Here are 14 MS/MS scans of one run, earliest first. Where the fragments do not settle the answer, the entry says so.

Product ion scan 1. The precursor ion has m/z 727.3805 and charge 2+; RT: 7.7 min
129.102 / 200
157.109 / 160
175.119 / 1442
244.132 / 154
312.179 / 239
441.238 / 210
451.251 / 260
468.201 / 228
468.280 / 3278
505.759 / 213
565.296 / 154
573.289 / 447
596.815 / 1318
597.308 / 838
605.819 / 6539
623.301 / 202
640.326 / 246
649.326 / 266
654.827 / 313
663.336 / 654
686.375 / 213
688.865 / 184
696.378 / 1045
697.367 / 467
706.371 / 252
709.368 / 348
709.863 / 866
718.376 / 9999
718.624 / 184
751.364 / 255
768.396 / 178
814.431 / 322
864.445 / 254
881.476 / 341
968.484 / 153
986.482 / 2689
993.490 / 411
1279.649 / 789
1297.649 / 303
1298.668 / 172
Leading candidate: KDSIELQGDHRR
Certainty: 99%
Mods: none; Molecular formula: C59H100N22O21; Calculated mass: 1452.7433 Da; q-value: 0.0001; Source protein: Protein translation factor SUI1 homolog (MMP1406, Q6LXE5); Protein positions: 72-83; Precursor neutral mass: 1452.746 Da
Peak annotations: 175.119 (y1); 468.280 (y3); 640.326 (y5); 768.396 (y6); 881.476 (y7); 441.238 (y7^2); 505.759 (y8^2); 605.819 (y10^2); 663.336 (y11^2); 244.132 (b2); 573.289 (b5); 686.375 (b6); 814.431 (b7); 986.482 (b9); 1279.649 (b11); 157.109 (y1-H2O); 451.251 (y3-NH3); 565.296 (y4-H2O); 623.301 (y5-NH3); 751.364 (y6-NH3); 864.445 (y7-NH3); 993.490 (y8-NH3); 596.815 (y10-H2O^2); 597.308 (y10-NH3^2); 654.827 (y11-NH3^2); 968.484 (b9-H2O); 718.376 (p-H2O^2)

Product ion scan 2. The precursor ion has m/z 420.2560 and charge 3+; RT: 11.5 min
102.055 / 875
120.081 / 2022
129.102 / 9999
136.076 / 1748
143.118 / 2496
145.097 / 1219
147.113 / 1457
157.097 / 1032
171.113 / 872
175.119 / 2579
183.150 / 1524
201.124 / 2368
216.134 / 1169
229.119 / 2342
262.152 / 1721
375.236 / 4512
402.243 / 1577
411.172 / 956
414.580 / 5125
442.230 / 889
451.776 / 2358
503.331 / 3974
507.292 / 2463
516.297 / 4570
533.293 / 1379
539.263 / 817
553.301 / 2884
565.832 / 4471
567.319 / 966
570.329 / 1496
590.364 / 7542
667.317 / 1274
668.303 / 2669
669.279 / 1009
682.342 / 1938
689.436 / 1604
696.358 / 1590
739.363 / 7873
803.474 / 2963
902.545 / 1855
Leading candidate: KVEVNVSKISR
Certainty: 99%
Mods: none; Molecular formula: C54H99N17O17; Calculated mass: 1257.7405 Da; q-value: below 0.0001; Source protein: Large ribosomal subunit protein eL18 (rpl18e, Q6LXM7); Protein positions: 44-54; Precursor neutral mass: 1257.746 Da
Peak annotations: 175.119 (y1); 262.152 (y2); 375.236 (y3); 503.331 (y4); 590.364 (y5); 689.436 (y6); 803.474 (y7); 402.243 (y7^2); 902.545 (y8); 451.776 (y8^2); 516.297 (y9^2); 565.832 (y10^2); 570.329 (b5); 507.292 (y9-H2O^2); 553.301 (b5-NH3); 414.580 (p-NH3^3); 201.124 (int IS); 216.134 (int SK); 229.119 (int VE); 442.230 (int VEVN); 102.055 (imm(E))

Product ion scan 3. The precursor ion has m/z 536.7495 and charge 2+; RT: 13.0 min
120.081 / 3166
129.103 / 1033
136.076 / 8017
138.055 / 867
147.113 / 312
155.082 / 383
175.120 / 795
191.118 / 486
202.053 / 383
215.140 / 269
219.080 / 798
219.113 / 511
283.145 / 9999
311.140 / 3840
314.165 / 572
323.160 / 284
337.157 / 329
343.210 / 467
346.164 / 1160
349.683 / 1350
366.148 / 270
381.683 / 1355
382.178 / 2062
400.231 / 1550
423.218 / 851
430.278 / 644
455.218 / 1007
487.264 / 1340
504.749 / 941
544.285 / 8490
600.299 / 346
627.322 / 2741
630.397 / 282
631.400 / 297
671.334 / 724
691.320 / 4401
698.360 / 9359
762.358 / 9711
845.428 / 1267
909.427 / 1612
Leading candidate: YFAM[+15.9949]GSGPAR
Certainty: 99%
Mods: oxidation on M4; Molecular formula: C47H69N13O14S; Calculated mass: 1071.4808 Da; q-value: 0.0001; Source protein: Methenyltetrahydromethanopterin cyclohydrolase (mch, Q6LY02); Protein positions: 106-115; Precursor neutral mass: 1071.484 Da
Peak annotations: 175.120 (y1); 343.210 (y3); 400.231 (y4); 487.264 (y5); 544.285 (y6); 691.320 (y7); 346.164 (y7^2); 762.358 (y8); 381.683 (y8^2); 909.427 (y9); 455.218 (y9^2); 311.140 (b2); 382.178 (b3); 627.322 (y7-CH4SO); 314.165 (y7-CH4SO^2); 337.157 (y7-H2O^2); 698.360 (y8-CH4SO); 349.683 (y8-CH4SO^2); 845.428 (y9-CH4SO); 423.218 (y9-CH4SO^2); 283.145 (a2); 504.749 (p-CH4SO^2); 155.082 (int GP); 191.118 (int FA-CO); 219.080 (int AM[+15.9949]); 219.113 (int FA); 366.148 (int FAM[+15.9949]); 120.081 (imm(F)); 136.076 (imm(Y))

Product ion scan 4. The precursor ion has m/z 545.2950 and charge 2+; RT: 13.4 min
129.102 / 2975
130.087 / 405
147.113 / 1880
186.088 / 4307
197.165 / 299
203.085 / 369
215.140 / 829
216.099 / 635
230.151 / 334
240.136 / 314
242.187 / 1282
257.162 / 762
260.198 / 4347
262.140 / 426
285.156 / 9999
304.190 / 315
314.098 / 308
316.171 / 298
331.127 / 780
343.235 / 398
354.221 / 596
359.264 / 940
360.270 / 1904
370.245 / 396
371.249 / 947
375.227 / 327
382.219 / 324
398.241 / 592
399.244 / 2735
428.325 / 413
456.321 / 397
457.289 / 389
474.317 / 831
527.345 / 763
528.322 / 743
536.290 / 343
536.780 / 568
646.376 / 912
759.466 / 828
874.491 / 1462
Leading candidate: TNDLEEKLK
Certainty: 99%
Mods: none; Molecular formula: C46H80N12O18; Calculated mass: 1088.5714 Da; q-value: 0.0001; Source protein: Precorrin-2 C-20 methyltransferase (cbiL, Q6M0F2); Protein positions: 170-178; Precursor neutral mass: 1088.575 Da
Peak annotations: 147.113 (y1); 260.198 (y2); 646.376 (y5); 759.466 (y6); 874.491 (y7); 216.099 (b2); 331.127 (b3); 129.102 (y1-H2O); 130.087 (y1-NH3); 242.187 (y2-H2O); 314.098 (b3-NH3); 536.290 (p-H2O^2); 536.780 (p-NH3^2)

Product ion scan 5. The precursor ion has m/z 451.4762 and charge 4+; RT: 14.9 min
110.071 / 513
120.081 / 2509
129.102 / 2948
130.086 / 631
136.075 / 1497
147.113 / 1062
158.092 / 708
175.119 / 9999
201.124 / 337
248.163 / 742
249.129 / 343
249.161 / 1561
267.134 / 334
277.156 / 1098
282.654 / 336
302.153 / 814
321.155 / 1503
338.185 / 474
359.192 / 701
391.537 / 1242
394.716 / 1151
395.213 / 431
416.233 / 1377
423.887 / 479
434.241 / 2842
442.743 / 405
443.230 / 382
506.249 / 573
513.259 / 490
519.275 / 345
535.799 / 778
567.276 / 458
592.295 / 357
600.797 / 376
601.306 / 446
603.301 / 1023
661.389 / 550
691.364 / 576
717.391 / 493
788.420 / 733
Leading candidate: FAKFDHKYYPEETK
Certainty: 90%
Mods: none; Molecular formula: C86H119N19O24; Calculated mass: 1801.8675 Da; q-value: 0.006; Source protein: Anaerobic Ribonucleoside-triphosphate reductase (nrdD, Q6M0P2); Protein positions: 612-625; Precursor neutral mass: 1801.876 Da
Peak annotations: 147.113 (y1); 248.163 (y2); 506.249 (y4); 603.301 (y5); 302.153 (y5^2); 600.797 (b9^2); 129.102 (y1-H2O); 130.086 (y1-NH3); 359.192 (y3-H2O); 110.071 (imm(H)); 120.081 (imm(F)); 136.075 (imm(Y))

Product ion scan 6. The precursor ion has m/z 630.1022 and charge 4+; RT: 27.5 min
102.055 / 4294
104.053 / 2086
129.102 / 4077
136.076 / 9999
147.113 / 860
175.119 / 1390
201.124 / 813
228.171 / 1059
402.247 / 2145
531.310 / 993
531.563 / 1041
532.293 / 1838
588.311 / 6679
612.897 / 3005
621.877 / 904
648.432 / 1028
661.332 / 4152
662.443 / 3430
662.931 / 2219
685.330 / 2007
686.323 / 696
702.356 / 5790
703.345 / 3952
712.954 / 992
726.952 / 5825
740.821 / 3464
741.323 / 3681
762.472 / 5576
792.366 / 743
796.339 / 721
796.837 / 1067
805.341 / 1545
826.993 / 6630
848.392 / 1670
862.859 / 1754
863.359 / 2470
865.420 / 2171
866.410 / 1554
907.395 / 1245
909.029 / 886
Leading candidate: VKIEKRPLFLVEAEYNGENLR
Certainty: 90%
Mods: none; Molecular formula: C114H185N31O33; Calculated mass: 2516.3751 Da; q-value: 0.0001; Source protein: 3-dehydroquinate synthase (aroB', Q6M1B0); Protein positions: 289-309; Precursor neutral mass: 2516.380 Da
Peak annotations: 175.119 (y1); 402.247 (y3); 588.311 (y5); 702.356 (y6); 865.420 (y7); 228.171 (b2); 612.897 (b10^2); 726.952 (b12^2); 762.472 (b13^2); 826.993 (b14^2); 685.330 (y6-NH3); 848.392 (y7-NH3); 102.055 (imm(E)); 136.076 (imm(Y))

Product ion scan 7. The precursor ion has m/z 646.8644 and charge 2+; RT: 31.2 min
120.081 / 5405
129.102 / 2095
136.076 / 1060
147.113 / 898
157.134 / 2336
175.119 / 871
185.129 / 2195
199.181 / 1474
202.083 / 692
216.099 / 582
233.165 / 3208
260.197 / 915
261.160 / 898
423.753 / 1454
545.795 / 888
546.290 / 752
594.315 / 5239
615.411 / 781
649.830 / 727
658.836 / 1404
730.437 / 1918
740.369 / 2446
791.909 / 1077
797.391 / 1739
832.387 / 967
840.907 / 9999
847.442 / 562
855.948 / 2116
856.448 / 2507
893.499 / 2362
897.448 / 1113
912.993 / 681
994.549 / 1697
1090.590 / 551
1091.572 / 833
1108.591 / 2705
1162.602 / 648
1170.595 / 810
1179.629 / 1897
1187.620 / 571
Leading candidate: IANTYDLEILK
Certainty: 99%
Mods: none; Molecular formula: C59H97N13O19; Calculated mass: 1291.7024 Da; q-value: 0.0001; Source protein: Phosphoadenosine phosphosulfate sulfotransferase putative (MMP0941, Q6LYP7); Protein positions: 312-322; Precursor neutral mass: 1291.714 Da
Peak annotations: 147.113 (y1); 260.197 (y2); 615.411 (y5); 730.437 (y6); 893.499 (y7); 994.549 (y8); 1108.591 (y9); 1179.629 (y10); 185.129 (b2); 129.102 (y1-H2O); 1090.590 (y9-H2O); 1091.572 (y9-NH3); 545.795 (y9-H2O^2); 546.290 (y9-NH3^2); 1162.602 (y10-NH3); 157.134 (a2); 136.076 (imm(Y))

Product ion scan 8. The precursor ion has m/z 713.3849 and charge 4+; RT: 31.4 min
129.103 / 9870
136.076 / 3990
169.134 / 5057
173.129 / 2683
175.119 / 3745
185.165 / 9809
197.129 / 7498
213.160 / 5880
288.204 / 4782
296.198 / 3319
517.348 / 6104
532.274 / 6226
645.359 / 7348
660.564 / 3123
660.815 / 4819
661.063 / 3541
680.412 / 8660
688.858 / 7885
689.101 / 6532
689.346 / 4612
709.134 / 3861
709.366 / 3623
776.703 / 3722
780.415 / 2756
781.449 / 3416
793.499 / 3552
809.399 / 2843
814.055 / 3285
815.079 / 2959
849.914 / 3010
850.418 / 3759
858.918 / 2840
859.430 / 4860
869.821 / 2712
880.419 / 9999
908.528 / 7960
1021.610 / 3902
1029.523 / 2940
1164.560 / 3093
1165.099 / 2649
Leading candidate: VPVINAGDGSNQHPTQTLLDLYTIKR
Certainty: 90%
Mods: none; Molecular formula: C125H204N36O40; Calculated mass: 2849.5036 Da; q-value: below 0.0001; Source protein: Aspartate carbamoyltransferase catalytic subunit (pyrB, Q6LWQ0); Protein positions: 119-144; Precursor neutral mass: 2849.510 Da
Peak annotations: 175.119 (y1); 517.348 (y4); 680.412 (y5); 793.499 (y6); 908.528 (y7); 1021.610 (y8); 781.449 (y13^2); 197.129 (b2); 296.198 (b3); 858.918 (b17^2); 1029.523 (b20^2); 849.914 (b17-H2O^2); 850.418 (b17-NH3^2); 169.134 (a2); 709.134 (p-NH3^4); 136.076 (imm(Y))

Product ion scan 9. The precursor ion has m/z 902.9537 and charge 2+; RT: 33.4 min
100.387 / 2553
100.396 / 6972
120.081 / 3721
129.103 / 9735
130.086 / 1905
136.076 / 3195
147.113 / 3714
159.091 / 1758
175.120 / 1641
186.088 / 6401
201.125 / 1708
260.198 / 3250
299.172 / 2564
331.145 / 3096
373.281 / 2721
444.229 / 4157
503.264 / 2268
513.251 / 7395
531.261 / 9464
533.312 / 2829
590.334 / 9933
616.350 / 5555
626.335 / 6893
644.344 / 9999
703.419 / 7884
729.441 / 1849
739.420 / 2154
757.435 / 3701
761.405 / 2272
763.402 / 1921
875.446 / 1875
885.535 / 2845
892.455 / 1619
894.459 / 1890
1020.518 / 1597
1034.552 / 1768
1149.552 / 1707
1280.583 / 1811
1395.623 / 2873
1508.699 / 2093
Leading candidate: FDEFSTYKGGLNWIK
Certainty: 60%
Precursor neutral mass: 1803.893 Da
Peak annotations: 147.113 (y1); 260.198 (y2); 590.334 (y10^2); 129.103 (y1-H2O); 130.086 (y1-NH3); 763.402 (y13-NH3^2); 120.081 (imm(F)); 136.076 (imm(Y)); 159.091 (imm(W))
Likely also present: GQILDMEQEGDMSIIK, charge 2, m/z 903.94; its peaks: 186.088 (b2); 299.172 (b3); 373.281 (y3); 1149.552 (y10); 1280.583 (y11); 1508.699 (y13)

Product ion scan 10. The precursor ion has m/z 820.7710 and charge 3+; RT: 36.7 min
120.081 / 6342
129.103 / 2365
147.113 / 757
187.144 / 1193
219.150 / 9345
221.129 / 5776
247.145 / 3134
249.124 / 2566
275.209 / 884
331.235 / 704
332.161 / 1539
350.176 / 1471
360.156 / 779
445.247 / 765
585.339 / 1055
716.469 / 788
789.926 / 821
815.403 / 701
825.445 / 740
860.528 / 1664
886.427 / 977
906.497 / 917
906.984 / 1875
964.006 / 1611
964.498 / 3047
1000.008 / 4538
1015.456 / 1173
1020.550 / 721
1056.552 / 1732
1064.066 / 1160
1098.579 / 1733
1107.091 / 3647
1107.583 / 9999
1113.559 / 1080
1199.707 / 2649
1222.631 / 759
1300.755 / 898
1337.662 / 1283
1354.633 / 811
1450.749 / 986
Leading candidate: FVSSLDAMTAHTPEIPFDLIKK
Certainty: 90%
Mods: none; Molecular formula: C113H178N26O33S; Calculated mass: 2459.2770 Da; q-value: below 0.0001; Source protein: GMP synthase [glutamine-hydrolyzing] subunit B (guaAB, Q6LYU3); Protein positions: 259-280; Precursor neutral mass: 2459.291 Da
Peak annotations: 147.113 (y1); 275.209 (y2); 860.528 (y7); 1199.707 (y10); 1300.755 (y11); 906.497 (y16^2); 964.006 (y17^2); 1020.550 (y18^2); 1064.066 (y19^2); 1107.583 (y20^2); 247.145 (b2); 129.103 (y1-H2O); 1098.579 (y20-H2O^2); 219.150 (a2); 360.156 (int PFD); 120.081 (imm(F))
Likely also present: TFTIADYAKLDFDEDSGKIALK, charge 3, m/z 821.09; its peaks: 249.124 (b2); 331.235 (y3); 716.469 (y7); 1222.631 (y11); 1337.662 (y12); 1450.749 (y13)

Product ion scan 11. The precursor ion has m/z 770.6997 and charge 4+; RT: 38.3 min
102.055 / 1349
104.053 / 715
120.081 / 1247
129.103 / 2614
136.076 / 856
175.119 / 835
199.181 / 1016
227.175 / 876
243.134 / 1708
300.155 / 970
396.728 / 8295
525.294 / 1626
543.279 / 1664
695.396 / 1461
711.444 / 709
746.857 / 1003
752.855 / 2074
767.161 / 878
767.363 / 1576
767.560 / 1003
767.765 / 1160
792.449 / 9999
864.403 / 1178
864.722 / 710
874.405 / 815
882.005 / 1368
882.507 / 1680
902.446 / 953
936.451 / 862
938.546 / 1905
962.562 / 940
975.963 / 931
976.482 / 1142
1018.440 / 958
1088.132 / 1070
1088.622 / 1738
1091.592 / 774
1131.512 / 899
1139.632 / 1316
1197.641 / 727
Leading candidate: IIENKLIDAEPLKDAVLIEGLPGIGHVGR
Certainty: 90%
Mods: none; Molecular formula: C139H235N37O41; Calculated mass: 3078.7441 Da; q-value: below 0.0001; Source protein: Proteasome assembly chaperone family protein (MMP1611, Q6LWU3); Protein positions: 4-32; Precursor neutral mass: 3078.770 Da
Peak annotations: 175.119 (y1); 525.294 (y5); 695.396 (y7); 792.449 (y8); 396.728 (y8^2); 962.562 (y10); 1091.592 (y11); 227.175 (b2); 711.444 (b6); 1139.632 (b10); 882.005 (b16^2); 938.546 (b17^2); 1088.132 (b20^2); 199.181 (a2); 243.134 (int IE); 300.155 (int IDA); 102.055 (imm(E)); 882.507 (b16^2 isotope)

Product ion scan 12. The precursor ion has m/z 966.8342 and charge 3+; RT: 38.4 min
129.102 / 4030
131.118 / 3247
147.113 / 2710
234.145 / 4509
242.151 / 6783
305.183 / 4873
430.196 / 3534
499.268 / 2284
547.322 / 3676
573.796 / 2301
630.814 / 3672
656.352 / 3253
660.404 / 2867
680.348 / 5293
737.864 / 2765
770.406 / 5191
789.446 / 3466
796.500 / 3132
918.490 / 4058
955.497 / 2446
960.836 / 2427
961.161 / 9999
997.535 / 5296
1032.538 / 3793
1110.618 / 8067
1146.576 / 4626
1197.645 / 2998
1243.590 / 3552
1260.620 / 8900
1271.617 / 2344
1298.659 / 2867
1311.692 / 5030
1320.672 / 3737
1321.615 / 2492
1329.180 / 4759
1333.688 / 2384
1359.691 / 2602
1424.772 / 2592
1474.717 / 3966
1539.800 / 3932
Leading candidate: LQDEIERILSNIDVNNNEELNKASK
Certainty: 99%
Mods: none; Molecular formula: C121H204N36O46; Calculated mass: 2897.4730 Da; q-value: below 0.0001; Source protein: Phosphoenolpyruvate synthase (ppsA, Q6LY97); Protein positions: 55-79; Precursor neutral mass: 2897.481 Da
Peak annotations: 147.113 (y1); 234.145 (y2); 305.183 (y3); 547.322 (y5); 660.404 (y6); 789.446 (y7); 918.490 (y8); 1032.538 (y9); 1146.576 (y10); 573.796 (y10^2); 1260.620 (y11); 630.814 (y11^2); 1359.691 (y12); 680.348 (y12^2); 1474.717 (y13); 737.864 (y13^2); 1329.180 (y23^2); 242.151 (b2); 997.535 (b8); 499.268 (b8^2); 1110.618 (b9); 1197.645 (b10); 1311.692 (b11); 656.352 (b11^2); 1424.772 (b12); 1539.800 (b13); 770.406 (b13^2); 129.102 (y1-H2O); 1243.590 (y11-NH3); 1320.672 (y23-NH3^2); 960.836 (p-H2O^3); 961.161 (p-NH3^3); 430.196 (int SNID)

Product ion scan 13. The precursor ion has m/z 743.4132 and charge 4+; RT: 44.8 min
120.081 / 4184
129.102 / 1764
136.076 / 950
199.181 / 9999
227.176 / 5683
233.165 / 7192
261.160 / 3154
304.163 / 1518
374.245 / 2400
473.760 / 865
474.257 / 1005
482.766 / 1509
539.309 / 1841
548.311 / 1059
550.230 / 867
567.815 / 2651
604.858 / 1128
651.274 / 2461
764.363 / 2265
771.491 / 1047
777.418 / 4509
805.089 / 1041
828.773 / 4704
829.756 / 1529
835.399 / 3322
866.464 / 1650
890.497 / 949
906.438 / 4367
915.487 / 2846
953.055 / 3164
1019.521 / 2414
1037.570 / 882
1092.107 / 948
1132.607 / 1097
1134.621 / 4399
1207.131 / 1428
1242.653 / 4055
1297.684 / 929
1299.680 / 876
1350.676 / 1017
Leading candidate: LIFIADDYDPLRKLYPFLPKEFEK
Certainty: 90%
Mods: none; Molecular formula: C145H216N30O37; Calculated mass: 2969.5943 Da; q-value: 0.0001; Source protein: Lysine--tRNA ligase (lysS, P0CW67); Protein positions: 59-82; Precursor neutral mass: 2969.624 Da
Peak annotations: 777.418 (y6); 890.497 (y7); 1037.570 (y8); 1134.621 (y9); 567.815 (y9^2); 1297.684 (y10); 953.055 (y15^2); 1092.107 (y17^2); 1207.131 (y19^2); 805.089 (y19^3); 1242.653 (y20^2); 828.773 (y20^3); 866.464 (y21^3); 915.487 (y22^3); 227.176 (b2); 374.245 (b3); 129.102 (y1-H2O); 199.181 (a2); 233.165 (int IF-CO); 261.160 (int IF); 771.491 (int PLRKLY); 120.081 (imm(F)); 136.076 (imm(Y))
Likely also present: QIKNPNVSTLLIAAITMDER, charge 3, m/z 743.08; its peaks: 304.163 (y2); 550.230 (y4); 764.363 (y6); 835.399 (y7); 906.438 (y8); 1019.521 (y9); 1132.607 (y10)

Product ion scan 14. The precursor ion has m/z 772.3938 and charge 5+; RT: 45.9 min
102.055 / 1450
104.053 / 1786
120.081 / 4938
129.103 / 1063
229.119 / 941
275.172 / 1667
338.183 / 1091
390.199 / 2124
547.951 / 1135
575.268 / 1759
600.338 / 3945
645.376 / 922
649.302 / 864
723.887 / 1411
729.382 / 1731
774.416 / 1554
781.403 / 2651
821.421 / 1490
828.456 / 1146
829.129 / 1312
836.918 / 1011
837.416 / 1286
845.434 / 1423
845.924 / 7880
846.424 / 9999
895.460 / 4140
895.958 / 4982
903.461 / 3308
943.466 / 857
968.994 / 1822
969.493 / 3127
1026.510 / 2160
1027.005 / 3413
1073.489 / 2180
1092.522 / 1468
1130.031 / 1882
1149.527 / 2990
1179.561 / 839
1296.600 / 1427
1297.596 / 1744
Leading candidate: QQAGYLADEDVLKIESVLEDPATHGIPSWMFNRK
Certainty: 60%
Precursor neutral mass: 3856.933 Da
Peak annotations: 821.421 (y14^2); 547.951 (y14^3); 943.466 (y16^2); 837.416 (b15^2); 129.103 (y1-H2O); 102.055 (imm(E)); 104.053 (imm(M)); 120.081 (imm(F))
Likely also present: TVHPPLEEMDFVEDYARDLVEPLNGAK, charge 4, m/z 771.88; its peaks: 275.172 (y3); 338.183 (b3); 645.376 (b6); 774.416 (b7); 903.461 (b8); 1149.527 (b10); 1296.600 (b11)

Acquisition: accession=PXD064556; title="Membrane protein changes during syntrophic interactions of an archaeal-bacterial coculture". The study's record names Nitratidesulfovibrio vulgaris str. Hildenborough and Methanococcus maripaludis S2. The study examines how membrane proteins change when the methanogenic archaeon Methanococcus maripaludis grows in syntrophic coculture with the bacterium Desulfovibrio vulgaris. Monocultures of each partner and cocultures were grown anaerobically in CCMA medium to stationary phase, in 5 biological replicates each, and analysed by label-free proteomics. Recorded for this sample: treatment: monoculture; material: whole cells; medium: CCMA medium, anaerobic, 37 °C; time: stationary phase. Proteolysis: trypsin. Recorded with HCD fragmentation (instrument: Orbitrap Exploris 480).